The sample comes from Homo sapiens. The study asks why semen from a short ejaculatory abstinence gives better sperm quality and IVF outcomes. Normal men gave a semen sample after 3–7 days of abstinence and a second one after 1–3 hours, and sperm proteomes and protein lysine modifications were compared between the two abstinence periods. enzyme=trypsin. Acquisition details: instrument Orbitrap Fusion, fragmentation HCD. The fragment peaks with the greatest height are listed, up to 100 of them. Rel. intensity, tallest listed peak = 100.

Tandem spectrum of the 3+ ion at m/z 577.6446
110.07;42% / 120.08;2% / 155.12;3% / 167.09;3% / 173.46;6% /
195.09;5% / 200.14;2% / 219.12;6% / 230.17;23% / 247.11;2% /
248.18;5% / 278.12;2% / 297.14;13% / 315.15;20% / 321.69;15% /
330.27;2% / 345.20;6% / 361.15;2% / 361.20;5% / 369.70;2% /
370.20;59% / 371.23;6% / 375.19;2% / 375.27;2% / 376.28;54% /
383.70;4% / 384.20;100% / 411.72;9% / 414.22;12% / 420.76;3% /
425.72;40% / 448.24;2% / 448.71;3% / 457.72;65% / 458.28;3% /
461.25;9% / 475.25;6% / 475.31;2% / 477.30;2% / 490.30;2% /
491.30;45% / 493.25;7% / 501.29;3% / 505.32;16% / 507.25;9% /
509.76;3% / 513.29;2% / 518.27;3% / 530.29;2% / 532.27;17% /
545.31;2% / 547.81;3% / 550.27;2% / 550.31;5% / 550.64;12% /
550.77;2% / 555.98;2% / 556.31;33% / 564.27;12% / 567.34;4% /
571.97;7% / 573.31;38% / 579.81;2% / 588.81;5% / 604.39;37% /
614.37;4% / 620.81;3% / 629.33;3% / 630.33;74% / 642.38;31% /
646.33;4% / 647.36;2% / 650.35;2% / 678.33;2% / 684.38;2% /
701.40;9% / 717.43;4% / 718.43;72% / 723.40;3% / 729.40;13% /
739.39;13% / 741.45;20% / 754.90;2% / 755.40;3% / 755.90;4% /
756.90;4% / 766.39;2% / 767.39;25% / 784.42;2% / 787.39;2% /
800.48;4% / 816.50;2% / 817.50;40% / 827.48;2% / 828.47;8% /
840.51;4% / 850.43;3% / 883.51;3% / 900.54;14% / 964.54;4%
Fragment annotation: 376.28 = y1, 491.30 = y2, 604.39 = y3, 718.43 = y4, 817.50 = y5, 964.54 = y6, 579.81 = y8(2+), 345.20 = b1, 458.28 = b2, 573.31 = b3, 630.33 = b4, 767.39 = b5, 384.20 = b5(2+), 457.72 = b6(2+), 507.25 = b7(2+), 564.27 = b8(2+), 620.81 = b9(2+), 678.33 = b10(2+), 701.40 = y4-NH3, 800.48 = y5-NH3, 900.54 = y6-CH4SO, 547.81 = y8-CH4SO(2+), 375.19 = b5-H2O(2+), 850.43 = b6-CH4SO, 448.71 = b6-H2O(2+), 545.31 = a3, 739.39 = a5, 556.31 = parent-CH4SO(3+), 571.97 = parent-NH3(3+), 167.09 = GH-CO internal, 195.09 = GH internal, 219.12 = M(+15.99)V-CO internal, 247.11 = M(+15.99)V internal, 361.15 = M(+15.99)VN internal, 110.07 = imm H, 230.17 = cleaved tag
What it could be:
#1 (+229.16)-DIDGHM(+15.99)VNLDK(+229.16): confident, 99%
Modifications: a TMT 6/10/11-plex tag on the N-terminus, oxidation on M6 and a TMT 6/10/11-plex tag on K11 | Precursor error: +2.6 ppm | Matched intensity: 63% | Species: Homo sapiens | Observed mass: 1729.912 Da | Residues the ladder does not order: none